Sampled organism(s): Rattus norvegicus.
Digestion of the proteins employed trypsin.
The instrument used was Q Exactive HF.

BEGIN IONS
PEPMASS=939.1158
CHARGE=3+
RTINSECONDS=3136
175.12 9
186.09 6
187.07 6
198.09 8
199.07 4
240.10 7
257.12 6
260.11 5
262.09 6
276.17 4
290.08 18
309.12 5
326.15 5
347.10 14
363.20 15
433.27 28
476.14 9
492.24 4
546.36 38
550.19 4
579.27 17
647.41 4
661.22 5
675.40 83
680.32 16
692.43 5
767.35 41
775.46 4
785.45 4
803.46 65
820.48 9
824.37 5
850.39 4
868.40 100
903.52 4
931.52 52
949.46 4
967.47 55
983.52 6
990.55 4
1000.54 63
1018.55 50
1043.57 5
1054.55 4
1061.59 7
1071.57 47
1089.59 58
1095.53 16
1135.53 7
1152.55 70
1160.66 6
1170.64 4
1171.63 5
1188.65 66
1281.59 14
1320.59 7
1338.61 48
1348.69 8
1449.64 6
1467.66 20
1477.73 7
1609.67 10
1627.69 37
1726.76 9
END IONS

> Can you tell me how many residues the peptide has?
Residues: 23.

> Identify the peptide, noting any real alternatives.
  [TMTpro]-QLEQQSAVC[Carbamidomethyl]EGEGQVTSTSESTR (firm, 99%)

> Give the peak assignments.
{"y1": 175.12, "int GQ": 186.09, "int EG": 187.07, "int QQ": 257.12, "int VC[Carbamidomethyl]": 260.11, "int C[Carbamidomethyl]E-28": 262.09, "y2": 276.17, "int C[Carbamidomethyl]E": 290.08, "int C[Carbamidomethyl]EG": 347.10, "y3": 363.20, "b1": 433.27, "int C[Carbamidomethyl]EGE": 476.14, "y4": 492.24, "b2": 546.36, "y5": 579.27, "a3": 647.41, "b3": 675.40, "y6": 680.32, "y7": 767.35, "a4": 775.46, "b4-18": 785.45, "b4": 803.46, "y8-18": 850.39, "y8": 868.40, "a5": 903.52, "b5": 931.52, "y9-18": 949.46, "y9": 967.47, "a6": 990.55, "b6-18": 1000.54, "b6": 1018.55, "a7": 1061.59, "b7-18": 1071.57, "b7": 1089.59, "y10": 1095.53, "y11-17": 1135.53, "y11": 1152.55, "a8": 1160.66, "b8-18": 1170.64, "b8-17": 1171.63, "b8": 1188.65, "y12": 1281.59, "y13": 1338.61, "b9": 1348.69, "y14-18": 1449.64, "y14": 1467.66, "b10": 1477.73, "y15-18": 1609.67, "y15": 1627.69, "y16": 1726.76}

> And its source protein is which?
STE20-like serine/threonine-protein kinase (Slk, O08815), residues 608 to 630.

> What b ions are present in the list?
b1, b2, b3, b4, b5, b6, b7, b8, b9 and b10.

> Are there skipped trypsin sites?
No, none.

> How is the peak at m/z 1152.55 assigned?
The m/z 1152.55 peak is y11, meaning the last 11 residues (GQVTSTSESTR), charge 1+.